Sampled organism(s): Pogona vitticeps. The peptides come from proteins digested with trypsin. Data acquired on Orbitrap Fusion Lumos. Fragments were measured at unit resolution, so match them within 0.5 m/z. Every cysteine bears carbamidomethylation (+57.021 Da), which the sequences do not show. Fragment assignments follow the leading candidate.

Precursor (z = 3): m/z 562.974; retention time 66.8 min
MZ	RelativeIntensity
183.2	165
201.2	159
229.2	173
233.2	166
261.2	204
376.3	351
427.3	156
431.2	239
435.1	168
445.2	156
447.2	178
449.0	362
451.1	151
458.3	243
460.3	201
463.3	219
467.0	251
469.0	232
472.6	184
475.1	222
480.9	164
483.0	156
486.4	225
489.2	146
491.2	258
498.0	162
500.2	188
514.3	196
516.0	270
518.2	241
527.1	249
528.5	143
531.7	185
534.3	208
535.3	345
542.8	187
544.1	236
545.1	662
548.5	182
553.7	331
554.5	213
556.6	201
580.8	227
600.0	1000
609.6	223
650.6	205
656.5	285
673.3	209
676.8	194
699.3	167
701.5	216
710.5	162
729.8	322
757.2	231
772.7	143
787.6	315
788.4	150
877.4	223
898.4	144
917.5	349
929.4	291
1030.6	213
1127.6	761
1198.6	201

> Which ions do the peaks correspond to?
201.2: a2 | 229.2: b2 | 376.3: b3 | 431.2: y3 | 489.2: b4 | 516.0: y8^2 | 600.0: y10^2 | 656.5: y11^2 | 673.3: y5 | 729.8: y12^2 | 757.2: b13^2 | 787.6: y13^2 | 788.4: y6 | 917.5: y7 | 1030.6: y8 | 1127.6: y9 or b10 | 1198.6: y10

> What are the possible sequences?
1. IDFLAPLEDLEKQR, 99%